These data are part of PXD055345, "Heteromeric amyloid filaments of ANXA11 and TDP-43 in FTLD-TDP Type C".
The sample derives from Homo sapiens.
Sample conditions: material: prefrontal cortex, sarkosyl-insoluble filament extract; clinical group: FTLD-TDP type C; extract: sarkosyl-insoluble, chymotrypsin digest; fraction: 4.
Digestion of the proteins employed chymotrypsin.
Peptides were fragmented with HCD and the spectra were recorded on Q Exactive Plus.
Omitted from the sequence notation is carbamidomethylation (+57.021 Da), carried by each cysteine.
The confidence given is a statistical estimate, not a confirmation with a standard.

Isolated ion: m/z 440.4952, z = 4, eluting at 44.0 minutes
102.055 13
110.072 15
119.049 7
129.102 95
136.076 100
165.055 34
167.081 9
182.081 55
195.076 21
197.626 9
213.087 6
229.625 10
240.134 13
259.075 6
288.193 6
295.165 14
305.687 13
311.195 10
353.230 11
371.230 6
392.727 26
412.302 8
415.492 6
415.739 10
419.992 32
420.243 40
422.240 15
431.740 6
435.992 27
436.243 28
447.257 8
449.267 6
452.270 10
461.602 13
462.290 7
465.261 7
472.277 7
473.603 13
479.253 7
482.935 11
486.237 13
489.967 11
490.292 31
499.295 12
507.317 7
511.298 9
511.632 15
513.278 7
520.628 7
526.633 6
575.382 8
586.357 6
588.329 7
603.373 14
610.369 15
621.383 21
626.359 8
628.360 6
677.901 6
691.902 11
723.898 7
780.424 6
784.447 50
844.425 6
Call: EM[Oxidation]KVTEKIPVRHLY (confident, 99%)
Molecular formula: C79H131N21O22S; Calculated mass: 1757.9498 Da; Share of listed intensity explained: 47%; Bond coverage: 7 of 13; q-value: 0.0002; Source protein: Heterogeneous nuclear ribonucleoprotein U (HNRNPU, Q00839); Taxon: Homo sapiens; Measured neutral mass: 1757.952 Da
Peak identities:
* 136.076 = imm. Y
* 182.081 = y1
* 784.447 = y6
* 490.292 = internal PVRH
* 436.243 = parent-NH3(4+)
* 435.992 = parent-H2O(4+)
* 392.727 = y6(2+)
* 110.072 = imm. H
* 603.373 = internal PVRHL
* 295.165 = y2
* 102.055 = a1
* 486.237 = b4-H2O
* 353.230 = internal PVR
* 452.270 = y11(3+)
* 472.277 = internal TEKI
* 479.253 = b8-H2O(2+)
* 588.329 = y4
* 723.898 = b12-H2O(2+)
* 449.267 = y7(2+)
* 259.075 = b2-H2O
* 213.087 = b2-CH4SO
* 844.425 = b7-H2O
* 677.901 = y11(2+)
* 628.360 = y10(2+)
* 526.633 = b13(3+)
* 371.230 = internal EKI